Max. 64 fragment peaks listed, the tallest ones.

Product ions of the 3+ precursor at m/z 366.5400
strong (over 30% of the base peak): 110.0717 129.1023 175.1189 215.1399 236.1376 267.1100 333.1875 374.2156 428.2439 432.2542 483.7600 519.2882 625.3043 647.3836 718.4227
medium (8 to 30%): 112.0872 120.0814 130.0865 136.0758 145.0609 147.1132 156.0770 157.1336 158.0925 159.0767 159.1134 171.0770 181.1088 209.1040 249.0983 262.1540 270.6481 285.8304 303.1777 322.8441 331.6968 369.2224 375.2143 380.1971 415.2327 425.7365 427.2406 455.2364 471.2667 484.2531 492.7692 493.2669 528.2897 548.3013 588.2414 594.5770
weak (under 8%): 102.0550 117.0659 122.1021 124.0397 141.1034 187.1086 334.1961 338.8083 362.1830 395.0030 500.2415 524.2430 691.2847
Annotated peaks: y1 +R 175.1189, y2 +S 262.1540, y3 +A 333.1875, y4 +V 432.2542, y5 +S 519.2882, y6 +K 647.3836, y7 +A 718.4227, y8++ +H 428.2439, y8+++ 285.8304, y9++ +E 492.7692, b3 +LEH 380.1971, y1-NH3 158.0925, y4-NH3 415.2327, y9-H2O++ 483.7600, y9-NH3++ 484.2531, b3-H2O 362.1830, b7-H2O++ 374.2156, a2 215.1399, int. AS 159.0767, int. SV-CO 159.1134, int. HA-CO 181.1088, int. SV 187.1086, int. HA 209.1040, int. EH-H2O 249.0983, int. EH 267.1100, E immonium 102.0550, H immonium 110.0717, R-NH3 immonium 112.0872
Matches:
1. LEHAKSVASR (confidence 99%)
Modifications: none
Formula: C46H80N16O15
Monoisotopic mass: 1096.5989 Da
Error: -0.7 ppm
Bonds covered: 9 of 9
Neutral mass: 1096.598 Da
Residues whose order the peaks leave open: none

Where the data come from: The sample under study is from Homo sapiens. The sample: method: Q Exactive, LC-MS/MS. The peptides result from digestion with trypsin. Fragmentation technique: HCD.